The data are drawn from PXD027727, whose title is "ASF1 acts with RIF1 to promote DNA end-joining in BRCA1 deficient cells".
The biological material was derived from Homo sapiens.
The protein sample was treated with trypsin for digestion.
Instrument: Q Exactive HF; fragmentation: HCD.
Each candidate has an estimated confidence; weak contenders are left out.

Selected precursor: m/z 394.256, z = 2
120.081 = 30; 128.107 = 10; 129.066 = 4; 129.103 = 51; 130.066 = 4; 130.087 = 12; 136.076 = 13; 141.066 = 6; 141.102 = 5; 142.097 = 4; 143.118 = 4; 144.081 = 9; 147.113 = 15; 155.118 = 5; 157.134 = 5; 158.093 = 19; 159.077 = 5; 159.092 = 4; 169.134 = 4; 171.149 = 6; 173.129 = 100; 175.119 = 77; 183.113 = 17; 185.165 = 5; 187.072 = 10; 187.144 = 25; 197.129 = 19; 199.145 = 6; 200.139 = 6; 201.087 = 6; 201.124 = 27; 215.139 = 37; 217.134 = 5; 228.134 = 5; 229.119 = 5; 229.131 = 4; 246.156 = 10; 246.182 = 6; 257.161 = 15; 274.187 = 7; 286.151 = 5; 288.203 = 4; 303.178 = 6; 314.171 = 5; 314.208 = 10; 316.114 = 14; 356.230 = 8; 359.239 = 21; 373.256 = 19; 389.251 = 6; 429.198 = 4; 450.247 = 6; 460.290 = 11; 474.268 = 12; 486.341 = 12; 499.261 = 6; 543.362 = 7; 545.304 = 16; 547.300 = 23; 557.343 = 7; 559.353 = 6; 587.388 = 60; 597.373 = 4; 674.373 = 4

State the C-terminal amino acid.
Arginine, symbol R.

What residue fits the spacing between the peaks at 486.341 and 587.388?
The residue matching the gap of 101.047 is threonine (T), residue mass 101.048.

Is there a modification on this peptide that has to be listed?
No, none.

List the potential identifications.
TVTIVVR
How sure: 99%

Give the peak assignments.
* 173.129 = a(2)
* 175.119 = y(1)
* 587.388 = y(5)
* 215.139 = internal TI
* 201.124 = b(2)
* 187.144 = internal TI-CO
* 197.129 = internal TI-H2O
* 373.256 = y(3)
* 158.093 = y(1)-NH3
* 183.113 = b(2)-H2O
* 257.161 = y(2)-NH3
* 486.341 = y(4)
* 314.208 = internal VTI
* 356.230 = y(3)-NH3
* 274.187 = y(2)
* 199.145 = internal VV
* 171.149 = internal VV-CO

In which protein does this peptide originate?
T-complex protein 1 subunit delta (CCT4, P50991), residues 385 to 391.

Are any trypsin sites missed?
Missed cleavages: none.

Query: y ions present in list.
y1, y2, y3, y4 and y5.